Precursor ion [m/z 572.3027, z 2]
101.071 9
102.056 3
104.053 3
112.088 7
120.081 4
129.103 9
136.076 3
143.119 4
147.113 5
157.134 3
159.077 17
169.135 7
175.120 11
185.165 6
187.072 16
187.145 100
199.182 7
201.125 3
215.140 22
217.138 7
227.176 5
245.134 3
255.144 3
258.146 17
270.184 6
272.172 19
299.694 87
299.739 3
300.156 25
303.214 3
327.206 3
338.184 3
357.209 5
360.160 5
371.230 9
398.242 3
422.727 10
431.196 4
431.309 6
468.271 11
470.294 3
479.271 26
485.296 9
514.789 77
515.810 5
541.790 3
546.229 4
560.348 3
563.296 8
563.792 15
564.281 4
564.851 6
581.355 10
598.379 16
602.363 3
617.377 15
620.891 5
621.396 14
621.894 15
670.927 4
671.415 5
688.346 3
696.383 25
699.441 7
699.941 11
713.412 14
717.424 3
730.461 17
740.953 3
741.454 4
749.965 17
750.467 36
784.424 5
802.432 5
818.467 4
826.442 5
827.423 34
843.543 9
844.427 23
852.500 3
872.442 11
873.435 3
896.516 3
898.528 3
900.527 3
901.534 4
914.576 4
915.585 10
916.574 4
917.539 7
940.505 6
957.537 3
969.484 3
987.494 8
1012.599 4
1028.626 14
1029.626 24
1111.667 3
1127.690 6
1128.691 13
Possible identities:
1. DAIMDLGRPR, near certain
Modifications: none; Formula: C47H82N16O15S; Monoisotopic mass: 1142.5866 Da; Mass error: +3.7 ppm; Share of listed intensity explained: 46%; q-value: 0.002; Order not shown by the fragments: G7-R8
Annotated peaks: 104.053 = immonium M | 112.088 = immonium R-17 | 159.077 = a2 | 175.120 = y1 | 187.072 = b2 | 217.138 = internal-IM-28 | 245.134 = internal-IM | 255.144 = y2-17 | 272.172 = y2 | 299.694 = y5^2+ | 300.156 = b3 | 357.209 = y6^2+ | 360.160 = internal-IMD | 422.727 = y7^2+ | 431.196 = b4 | 468.271 = y4-17 | 479.271 = y8^2+ | 485.296 = y4 | 514.789 = y9^2+ | 546.229 = b5 | 563.296 = parent-18^2+ | 563.792 = parent-17^2+ | 581.355 = y5-17 | 598.379 = y5 | 696.383 = y6-17 | 713.412 = y6 | 826.442 = y7-18 | 827.423 = y7-17 | 872.442 = b8 | 940.505 = y8-17 | 957.537 = y8 | 969.484 = b9

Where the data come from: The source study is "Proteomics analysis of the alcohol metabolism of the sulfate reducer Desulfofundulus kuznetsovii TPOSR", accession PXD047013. organism=Desulfofundulus sp. TPOSR. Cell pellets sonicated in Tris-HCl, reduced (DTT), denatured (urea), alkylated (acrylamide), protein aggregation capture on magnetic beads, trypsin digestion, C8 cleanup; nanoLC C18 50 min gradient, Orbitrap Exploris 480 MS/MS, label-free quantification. Recorded for this sample: strain: TPOSR (DSM 110707); genome: GCF_011393055.1; material: cells; treatment: lactate (20 mM) as electron donor; time: mid-exponential phase. Protease used: trypsin. MS/MS on Orbitrap Exploris 480, fragmentation by HCD.